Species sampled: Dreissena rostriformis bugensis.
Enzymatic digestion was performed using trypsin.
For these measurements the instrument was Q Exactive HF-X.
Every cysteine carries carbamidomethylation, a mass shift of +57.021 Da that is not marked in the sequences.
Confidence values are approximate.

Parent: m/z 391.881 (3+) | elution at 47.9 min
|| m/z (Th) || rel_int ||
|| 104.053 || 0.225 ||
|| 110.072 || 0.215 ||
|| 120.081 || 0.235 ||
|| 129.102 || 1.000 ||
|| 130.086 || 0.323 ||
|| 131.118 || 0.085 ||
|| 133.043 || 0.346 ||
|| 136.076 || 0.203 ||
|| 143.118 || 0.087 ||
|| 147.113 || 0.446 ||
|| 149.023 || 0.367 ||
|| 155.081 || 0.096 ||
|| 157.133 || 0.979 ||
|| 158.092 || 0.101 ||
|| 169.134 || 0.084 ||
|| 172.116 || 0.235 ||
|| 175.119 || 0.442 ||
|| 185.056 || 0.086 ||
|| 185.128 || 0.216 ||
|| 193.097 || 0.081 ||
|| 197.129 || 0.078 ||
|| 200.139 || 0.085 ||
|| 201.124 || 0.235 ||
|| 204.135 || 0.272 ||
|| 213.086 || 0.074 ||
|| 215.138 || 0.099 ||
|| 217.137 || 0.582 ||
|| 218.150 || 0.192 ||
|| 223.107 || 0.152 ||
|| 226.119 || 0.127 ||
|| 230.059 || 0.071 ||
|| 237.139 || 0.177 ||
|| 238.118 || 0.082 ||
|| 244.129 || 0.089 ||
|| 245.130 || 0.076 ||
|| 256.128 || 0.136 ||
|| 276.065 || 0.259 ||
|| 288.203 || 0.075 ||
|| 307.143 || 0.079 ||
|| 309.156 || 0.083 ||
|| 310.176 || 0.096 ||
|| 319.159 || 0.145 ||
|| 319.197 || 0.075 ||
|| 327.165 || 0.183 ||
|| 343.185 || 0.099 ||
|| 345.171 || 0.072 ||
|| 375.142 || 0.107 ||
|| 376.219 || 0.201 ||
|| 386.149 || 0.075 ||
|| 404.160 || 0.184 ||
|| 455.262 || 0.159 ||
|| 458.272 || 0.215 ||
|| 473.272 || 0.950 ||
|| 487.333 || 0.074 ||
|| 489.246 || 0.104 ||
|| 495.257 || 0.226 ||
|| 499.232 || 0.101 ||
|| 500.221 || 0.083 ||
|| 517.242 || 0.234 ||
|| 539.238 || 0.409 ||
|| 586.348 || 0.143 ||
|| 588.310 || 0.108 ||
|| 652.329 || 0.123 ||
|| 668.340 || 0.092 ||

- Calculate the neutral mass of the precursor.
  Neutral mass = 3 × (m/z − 1.00728) = 1172.621 Da.

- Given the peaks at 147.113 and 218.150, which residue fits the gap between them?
  Measured gap 71.037 versus residue mass 71.037: a match to alanine (A).

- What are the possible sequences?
  ALCDKLPGTAK
ID confidence: near certain, 99%
Close rivals: n/a

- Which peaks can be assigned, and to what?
  * 129.102 = y1-H2O
* 130.086 = y1-NH3
* 133.043 = imm(C(cam))
* 147.113 = y1
* 157.133 = a2
* 185.128 = b2
* 200.139 = y2-H2O
* 201.124 = y2-NH3
* 218.150 = y2
* 237.139 = y5(2+)
* 238.118 = int. PGT-H2O
* 256.128 = int. PGT
* 319.197 = y3
* 327.165 = int. PGTA
* 376.219 = y4
* 404.160 = int. CDK
* 455.262 = y5-H2O
* 473.272 = y5
* 495.257 = y9(2+)
* 517.242 = int. LCDK

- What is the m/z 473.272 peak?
  The annotation at m/z 473.272 is y5, which stands for the last 5 residues (PGTAK), charge 1+.

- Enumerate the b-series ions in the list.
  b2.